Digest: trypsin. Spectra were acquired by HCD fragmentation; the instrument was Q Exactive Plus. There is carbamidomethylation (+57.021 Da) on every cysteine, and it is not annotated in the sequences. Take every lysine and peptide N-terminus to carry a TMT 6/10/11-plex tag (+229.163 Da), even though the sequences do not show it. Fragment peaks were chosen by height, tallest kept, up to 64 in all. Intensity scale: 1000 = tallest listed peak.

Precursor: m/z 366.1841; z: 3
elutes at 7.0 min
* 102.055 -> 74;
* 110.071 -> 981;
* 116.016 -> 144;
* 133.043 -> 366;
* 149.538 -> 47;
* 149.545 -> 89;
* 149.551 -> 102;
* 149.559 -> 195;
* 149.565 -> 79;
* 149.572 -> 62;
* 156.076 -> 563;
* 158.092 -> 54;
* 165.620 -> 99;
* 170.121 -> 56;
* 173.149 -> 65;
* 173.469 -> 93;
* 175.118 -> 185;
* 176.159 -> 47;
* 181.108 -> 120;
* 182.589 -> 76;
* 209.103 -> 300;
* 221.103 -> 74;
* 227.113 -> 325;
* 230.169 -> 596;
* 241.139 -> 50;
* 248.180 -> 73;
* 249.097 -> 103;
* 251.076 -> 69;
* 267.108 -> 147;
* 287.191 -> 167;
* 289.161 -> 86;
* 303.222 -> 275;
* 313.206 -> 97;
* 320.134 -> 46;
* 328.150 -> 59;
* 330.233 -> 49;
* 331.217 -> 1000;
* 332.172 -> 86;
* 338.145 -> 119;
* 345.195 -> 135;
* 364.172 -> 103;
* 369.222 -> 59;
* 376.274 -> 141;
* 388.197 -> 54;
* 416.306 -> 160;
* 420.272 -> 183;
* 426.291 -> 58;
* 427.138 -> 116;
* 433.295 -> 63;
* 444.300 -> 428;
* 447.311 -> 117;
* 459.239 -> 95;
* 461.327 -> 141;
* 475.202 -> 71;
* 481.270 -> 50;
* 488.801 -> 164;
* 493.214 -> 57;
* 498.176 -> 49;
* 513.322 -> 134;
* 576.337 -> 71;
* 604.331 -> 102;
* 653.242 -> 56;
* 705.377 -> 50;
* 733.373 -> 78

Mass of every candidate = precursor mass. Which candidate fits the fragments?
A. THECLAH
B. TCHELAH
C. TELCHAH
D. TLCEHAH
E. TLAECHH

D

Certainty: 0.99
What each peak is: y1+ 156.076; y2+ 227.113; y3+ 364.172; y3++ 182.589; y4+ 493.214; y5+ 653.242; b1+ 331.217; b2+ 444.300; b3+ 604.331; b4+ 733.373; y2-H2O+ 209.103; y4-H2O+ 475.202; b2-H2O+ 426.291; a1+ 303.222; a2+ 416.306; a3+ 576.337; a4+ 705.377; int EH-H2O 249.097; int EH 267.108; int EHA-H2O 320.134; int EHA 338.145; int CEH 427.138; int CEHA 498.176; Imm-E 102.055; Imm-H 110.071; Imm-C(cam) 133.043; cleaved tag 230.169